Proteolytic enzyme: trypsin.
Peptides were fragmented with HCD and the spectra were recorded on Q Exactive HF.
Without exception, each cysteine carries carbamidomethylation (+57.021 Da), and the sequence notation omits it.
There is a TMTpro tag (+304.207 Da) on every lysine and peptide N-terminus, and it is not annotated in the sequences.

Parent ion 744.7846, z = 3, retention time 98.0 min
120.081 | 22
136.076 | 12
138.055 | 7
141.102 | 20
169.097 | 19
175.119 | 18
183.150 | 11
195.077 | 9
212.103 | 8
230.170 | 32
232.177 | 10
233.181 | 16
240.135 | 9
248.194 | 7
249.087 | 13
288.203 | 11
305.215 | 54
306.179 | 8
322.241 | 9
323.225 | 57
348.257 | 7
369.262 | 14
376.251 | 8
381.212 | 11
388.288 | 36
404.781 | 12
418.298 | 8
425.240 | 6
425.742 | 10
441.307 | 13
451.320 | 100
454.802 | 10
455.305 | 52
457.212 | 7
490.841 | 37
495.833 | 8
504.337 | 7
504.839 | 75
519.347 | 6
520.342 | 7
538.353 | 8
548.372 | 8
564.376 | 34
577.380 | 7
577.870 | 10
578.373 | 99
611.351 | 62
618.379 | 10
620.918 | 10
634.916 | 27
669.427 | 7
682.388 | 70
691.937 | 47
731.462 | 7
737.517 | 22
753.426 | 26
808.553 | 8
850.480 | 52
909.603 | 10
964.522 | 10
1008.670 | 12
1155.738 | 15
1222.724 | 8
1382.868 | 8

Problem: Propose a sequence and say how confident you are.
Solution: KATVFLNPAACK
Est. probability: 99%

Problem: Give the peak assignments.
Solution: imm(F) = 120.081, int. PA-CO = 141.102, int. PA = 169.097, int. NP = 212.103, int. PAA = 240.135, cleaved tag = 305.215, y2^2 = 306.179, b1^2 = 369.262, b2^2 = 404.781, y5^2 = 425.742, y1 = 451.320, b3^2 = 455.305, b4-H2O^2 = 495.833, b4^2 = 504.839, b5^2 = 578.373, y2 = 611.351, b6^2 = 634.916, y3 = 682.388, b7^2 = 691.937, b8-H2O^2 = 731.462, b1 = 737.517, y4 = 753.426, b2 = 808.553, y5 = 850.480, b3 = 909.603, y6 = 964.522, b4 = 1008.670, b5 = 1155.738, b7 = 1382.868

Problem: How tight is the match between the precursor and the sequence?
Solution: A theoretical m/z of 744.7833 puts the error at +1.7 ppm.